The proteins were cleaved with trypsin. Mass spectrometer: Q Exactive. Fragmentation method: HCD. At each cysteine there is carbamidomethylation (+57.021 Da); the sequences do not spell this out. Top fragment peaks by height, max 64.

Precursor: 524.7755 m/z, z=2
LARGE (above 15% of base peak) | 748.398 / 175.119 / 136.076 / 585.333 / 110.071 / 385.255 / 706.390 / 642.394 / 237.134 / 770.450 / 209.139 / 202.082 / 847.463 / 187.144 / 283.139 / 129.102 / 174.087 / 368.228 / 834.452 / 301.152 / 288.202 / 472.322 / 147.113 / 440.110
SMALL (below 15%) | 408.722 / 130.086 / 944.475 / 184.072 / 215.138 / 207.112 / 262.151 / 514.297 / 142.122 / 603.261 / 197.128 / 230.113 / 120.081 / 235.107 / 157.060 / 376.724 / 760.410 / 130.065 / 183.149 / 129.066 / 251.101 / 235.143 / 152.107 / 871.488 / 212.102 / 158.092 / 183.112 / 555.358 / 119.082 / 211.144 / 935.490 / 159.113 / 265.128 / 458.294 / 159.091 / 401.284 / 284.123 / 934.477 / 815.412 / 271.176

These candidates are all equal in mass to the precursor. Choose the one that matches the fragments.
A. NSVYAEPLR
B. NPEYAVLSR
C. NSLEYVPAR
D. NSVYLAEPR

A, NSVYAEPLR.

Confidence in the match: firm, 99%
Ions assigned:
- y6, 748.40
- y1, 175.12
- imm. Y, 136.08
- y5, 585.33
- y3, 385.26
- b2, 202.08
- y7, 847.46
- b3-H2O, 283.14
- a2, 174.09
- y3-NH3, 368.23
- b3, 301.15
- y2, 288.20
- b2-H2O, 184.07
- int(YA-CO), 207.11
- y4, 514.30
- int(YA), 235.11
- int(PL-CO), 183.15
- y1-NH3, 158.09
- int(PL), 211.14
- b3-NH3, 284.12
- y2-NH3, 271.18